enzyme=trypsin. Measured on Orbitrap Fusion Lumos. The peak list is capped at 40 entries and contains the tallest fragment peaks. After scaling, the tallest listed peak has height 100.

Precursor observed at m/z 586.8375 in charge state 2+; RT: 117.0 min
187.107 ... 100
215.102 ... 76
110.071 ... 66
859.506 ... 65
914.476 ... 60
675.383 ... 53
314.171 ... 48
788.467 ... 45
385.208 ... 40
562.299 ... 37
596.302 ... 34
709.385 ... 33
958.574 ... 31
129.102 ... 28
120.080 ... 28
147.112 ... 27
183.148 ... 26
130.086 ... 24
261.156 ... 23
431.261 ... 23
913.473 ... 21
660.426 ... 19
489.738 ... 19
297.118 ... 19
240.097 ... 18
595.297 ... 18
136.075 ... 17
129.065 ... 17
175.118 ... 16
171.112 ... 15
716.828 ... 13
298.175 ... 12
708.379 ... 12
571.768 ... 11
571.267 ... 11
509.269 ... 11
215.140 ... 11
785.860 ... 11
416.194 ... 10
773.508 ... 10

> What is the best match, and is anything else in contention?
DVVAIIMAVNK
Confidence in the match: secure, 99%

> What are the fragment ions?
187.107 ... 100 a2
215.102 ... 76 b2
110.071 ... 66 ?
859.506 ... 65 y8
914.476 ... 60 ?
675.383 ... 53 y6
314.171 ... 48 b3
788.467 ... 45 y7
385.208 ... 40 b4
562.299 ... 37 y5
596.302 ... 34 ?
709.385 ... 33 ?
958.574 ... 31 y9
129.102 ... 28 y1-H2O
120.080 ... 28 ?
147.112 ... 27 y1
183.148 ... 26 ?
130.086 ... 24 y1-NH3
261.156 ... 23 y2
431.261 ... 23 y4
913.473 ... 21 ?
660.426 ... 19 ?
489.738 ... 19 ?
297.118 ... 19 ?
240.097 ... 18 ?
595.297 ... 18 ?
136.075 ... 17 ?
129.065 ... 17 ?
175.118 ... 16 ?
171.112 ... 15 internal-VA
716.828 ... 13 ?
298.175 ... 12 ?
708.379 ... 12 ?
571.768 ... 11 ?
571.267 ... 11 ?
509.269 ... 11 ?
215.140 ... 11 ?
785.860 ... 11 ?
416.194 ... 10 internal-MAVN
773.508 ... 10 ?

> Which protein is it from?
Rod cGMP-specific 3',5'-cyclic phosphodiesterase subunit alpha (PDE6A, P16499), residues 187 to 197.

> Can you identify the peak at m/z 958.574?
The signal at m/z 958.574 is annotated y9: the last 9 residues (VAIIMAVNK), charge 1+.

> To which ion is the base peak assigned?
m/z 187.107 represents a2, namely the first 2 residues (DV), charge 1+, minus CO.